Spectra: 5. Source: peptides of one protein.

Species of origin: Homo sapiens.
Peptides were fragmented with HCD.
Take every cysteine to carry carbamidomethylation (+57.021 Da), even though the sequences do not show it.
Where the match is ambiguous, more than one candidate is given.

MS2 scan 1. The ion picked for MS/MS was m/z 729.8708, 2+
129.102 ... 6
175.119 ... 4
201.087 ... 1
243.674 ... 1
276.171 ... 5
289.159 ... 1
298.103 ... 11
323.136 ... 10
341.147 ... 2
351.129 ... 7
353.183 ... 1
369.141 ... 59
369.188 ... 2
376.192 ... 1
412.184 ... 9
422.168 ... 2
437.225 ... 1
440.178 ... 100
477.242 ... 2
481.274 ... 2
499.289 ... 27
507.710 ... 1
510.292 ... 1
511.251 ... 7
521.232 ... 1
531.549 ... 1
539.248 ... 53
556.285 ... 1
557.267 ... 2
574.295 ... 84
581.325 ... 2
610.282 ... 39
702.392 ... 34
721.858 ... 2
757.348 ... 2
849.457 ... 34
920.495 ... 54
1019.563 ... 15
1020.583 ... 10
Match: (-17.03)-QGEAAVAFKPTSNR
Posterior probability: 99%
Assignments: 175.119 (y1); 289.159 (y2); 376.192 (y3); 477.242 (y4); 574.295 (y5); 702.392 (y6); 849.457 (y7); 920.495 (y8); 1019.563 (y9); 581.325 (y11++); 298.103 (b3); 369.141 (b4); 440.178 (b5); 539.248 (b6); 610.282 (b7); 757.348 (b8); 556.285 (y5-H2O); 557.267 (y5-NH3); 351.129 (b4-H2O); 422.168 (b5-H2O); 521.232 (b6-H2O); 341.147 (a4); 412.184 (a5); 511.251 (a6); 201.087 (internal EA); 276.171 (internal FK)

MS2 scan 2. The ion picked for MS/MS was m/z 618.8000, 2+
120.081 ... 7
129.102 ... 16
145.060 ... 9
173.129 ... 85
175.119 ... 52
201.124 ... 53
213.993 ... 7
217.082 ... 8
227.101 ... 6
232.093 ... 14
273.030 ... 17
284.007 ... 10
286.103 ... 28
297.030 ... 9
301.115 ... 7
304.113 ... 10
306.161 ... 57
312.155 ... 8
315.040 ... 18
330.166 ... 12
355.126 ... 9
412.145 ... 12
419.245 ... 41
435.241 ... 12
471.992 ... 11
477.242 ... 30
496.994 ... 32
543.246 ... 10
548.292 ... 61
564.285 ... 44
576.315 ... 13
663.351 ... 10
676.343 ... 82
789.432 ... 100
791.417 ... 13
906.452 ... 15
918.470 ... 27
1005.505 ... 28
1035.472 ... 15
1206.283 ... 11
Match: SGSSELQEIMR
Posterior probability: 99%
Assignments: 175.119 (y1); 306.161 (y2); 419.245 (y3); 548.292 (y4); 676.343 (y5); 789.432 (y6); 918.470 (y7); 1005.505 (y8); 145.060 (b2); 232.093 (b3); 330.166 (y5-NH3++); 301.115 (b4-H2O); 543.246 (b6-H2O); 217.082 (internal SE); 286.103 (internal SSE-H2O); 304.113 (internal SSE)

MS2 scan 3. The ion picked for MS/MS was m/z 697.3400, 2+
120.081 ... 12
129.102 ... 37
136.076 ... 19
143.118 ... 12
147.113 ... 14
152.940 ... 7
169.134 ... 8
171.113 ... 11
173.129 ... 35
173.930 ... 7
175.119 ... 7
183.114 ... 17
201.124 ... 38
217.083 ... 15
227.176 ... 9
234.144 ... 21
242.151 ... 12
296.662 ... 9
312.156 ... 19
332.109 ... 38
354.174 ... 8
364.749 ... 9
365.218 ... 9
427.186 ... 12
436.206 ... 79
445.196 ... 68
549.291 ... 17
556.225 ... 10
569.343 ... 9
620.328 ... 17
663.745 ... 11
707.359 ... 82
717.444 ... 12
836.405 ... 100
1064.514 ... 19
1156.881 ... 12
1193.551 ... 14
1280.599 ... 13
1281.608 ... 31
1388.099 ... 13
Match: ISEDIESAISDSK
Posterior probability: 99%
Assignments: 147.113 (y1); 234.144 (y2); 436.206 (y4); 549.291 (y5); 620.328 (y6); 707.359 (y7); 836.405 (y8); 1064.514 (y10); 1193.551 (y11); 1280.599 (y12); 201.124 (b2); 445.196 (b4); 129.102 (y1-H2O); 183.114 (b2-H2O); 312.156 (b3-H2O); 427.186 (b4-H2O); 173.129 (a2); 217.083 (internal SE); 332.109 (internal SED)

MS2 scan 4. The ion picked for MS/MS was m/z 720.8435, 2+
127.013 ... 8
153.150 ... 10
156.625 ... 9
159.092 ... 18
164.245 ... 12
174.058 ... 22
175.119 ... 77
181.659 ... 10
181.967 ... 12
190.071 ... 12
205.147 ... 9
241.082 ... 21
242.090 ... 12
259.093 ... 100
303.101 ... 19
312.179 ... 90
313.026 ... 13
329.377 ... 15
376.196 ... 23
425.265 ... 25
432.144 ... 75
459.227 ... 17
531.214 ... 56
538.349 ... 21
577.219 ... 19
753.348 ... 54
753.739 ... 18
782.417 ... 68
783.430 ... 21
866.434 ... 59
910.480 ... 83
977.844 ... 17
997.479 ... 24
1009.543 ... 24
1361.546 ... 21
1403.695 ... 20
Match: (+42.01)-MEEVQDELIHR
Posterior probability: 99%
Assignments: 175.119 (y1); 312.179 (y2); 425.265 (y3); 538.349 (y4); 782.417 (y6); 910.480 (y7); 1009.543 (y8); 174.058 (b1); 303.101 (b2); 432.144 (b3); 531.214 (b4); 241.082 (internal EE-H2O); 259.093 (internal EE)

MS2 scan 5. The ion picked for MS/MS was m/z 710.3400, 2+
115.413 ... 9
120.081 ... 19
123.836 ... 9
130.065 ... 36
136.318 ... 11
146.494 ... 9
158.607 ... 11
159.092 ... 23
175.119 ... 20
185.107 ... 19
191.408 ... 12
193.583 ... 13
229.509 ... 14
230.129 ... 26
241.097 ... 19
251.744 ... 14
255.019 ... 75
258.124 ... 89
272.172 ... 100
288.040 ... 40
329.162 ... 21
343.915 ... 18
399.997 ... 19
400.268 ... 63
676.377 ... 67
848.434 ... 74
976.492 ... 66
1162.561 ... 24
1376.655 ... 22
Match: WAADQGDFEKPR
Posterior probability: 99%
Assignments: 175.119 (y1); 272.172 (y2); 400.268 (y3); 676.377 (y5); 848.434 (y7); 976.492 (y8); 1162.561 (y10); 258.124 (b2); 329.162 (b3); 230.129 (a2); 120.081 (imm. F); 159.092 (imm. W)

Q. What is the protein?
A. Epidermal growth factor receptor kinase substrate 8 (EPS8, Q12929).

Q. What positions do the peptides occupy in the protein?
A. ISEDIESAISDSK (176-188), WAADQGDFEKPR (239-250), QGEAAVAFKPTSNR (506-519), MEEVQDELIHR (687-697), SGSSELQEIMR (788-798).

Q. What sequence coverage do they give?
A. 7% (61 of 822 residues).